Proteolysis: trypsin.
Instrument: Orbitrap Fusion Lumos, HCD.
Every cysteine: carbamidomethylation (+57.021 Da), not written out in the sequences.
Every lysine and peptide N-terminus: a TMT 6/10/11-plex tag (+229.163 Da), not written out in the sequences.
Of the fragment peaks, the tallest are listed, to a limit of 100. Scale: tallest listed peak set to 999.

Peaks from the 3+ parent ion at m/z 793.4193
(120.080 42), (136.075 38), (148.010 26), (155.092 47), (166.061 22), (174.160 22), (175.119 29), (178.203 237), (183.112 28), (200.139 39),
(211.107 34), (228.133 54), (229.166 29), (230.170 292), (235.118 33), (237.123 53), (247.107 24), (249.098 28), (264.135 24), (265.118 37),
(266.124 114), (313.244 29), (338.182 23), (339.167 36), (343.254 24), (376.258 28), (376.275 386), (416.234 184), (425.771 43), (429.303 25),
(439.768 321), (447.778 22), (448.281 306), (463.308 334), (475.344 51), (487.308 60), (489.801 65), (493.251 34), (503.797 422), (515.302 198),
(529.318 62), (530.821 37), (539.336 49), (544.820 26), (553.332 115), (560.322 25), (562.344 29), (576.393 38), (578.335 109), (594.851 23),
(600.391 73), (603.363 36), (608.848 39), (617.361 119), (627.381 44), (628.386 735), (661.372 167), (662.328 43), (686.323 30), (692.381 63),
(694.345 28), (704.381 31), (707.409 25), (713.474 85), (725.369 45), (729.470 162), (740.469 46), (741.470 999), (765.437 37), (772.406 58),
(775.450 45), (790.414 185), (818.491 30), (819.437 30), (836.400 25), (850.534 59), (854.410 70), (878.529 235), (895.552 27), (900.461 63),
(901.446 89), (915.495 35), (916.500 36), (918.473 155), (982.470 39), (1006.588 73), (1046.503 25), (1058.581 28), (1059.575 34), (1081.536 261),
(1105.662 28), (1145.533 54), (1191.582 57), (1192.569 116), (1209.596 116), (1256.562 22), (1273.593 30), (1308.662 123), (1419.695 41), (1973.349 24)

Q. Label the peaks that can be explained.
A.
ion	m/z
b5	741.470
b4	628.386
b7++	503.797
y1	376.275
y2	463.308
b6++	439.768
whole tag	230.170
y7-CH4SO	1081.536
b6	878.529
b3	515.302
y5-CH4SO	790.414
b2	416.234
y4-CH4SO	661.372
y6-CH4SO	918.473
y9-CH4SO	1308.662
b9++	617.361
y8-CH4SO	1209.596
b8++	553.332
int(HQ)	266.124
y3	578.335
a5	713.474
b7	1006.588
a4	600.391
y5	854.410
a3	487.308
a6	850.534
y7	1145.533
int(QV)	228.133
y4	725.369
y6	982.470
int(QV-CO)	200.139
b9-NH3++	608.848
imm. Y	136.075
int(HQVQ)	493.251
y8	1273.593
b8	1105.662
b8-NH3++	544.820
y3-H2O	560.322
y5-H2O	836.400
y8-NH3	1256.562

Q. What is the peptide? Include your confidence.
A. GEVLIHQVQYQEM(+15.99)DSK
Estimated confidence: 99%

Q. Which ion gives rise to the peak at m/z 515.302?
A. It is b3 at m/z 515.302: the first 3 residues (GEV), charge 1+.

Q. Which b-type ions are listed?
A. b2, b3, b4, b5, b6, b7, b8 and b9.

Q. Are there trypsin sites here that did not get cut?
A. No missed sites.

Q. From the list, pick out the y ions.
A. y1, y2, y3, y4, y5, y6, y7 and y8.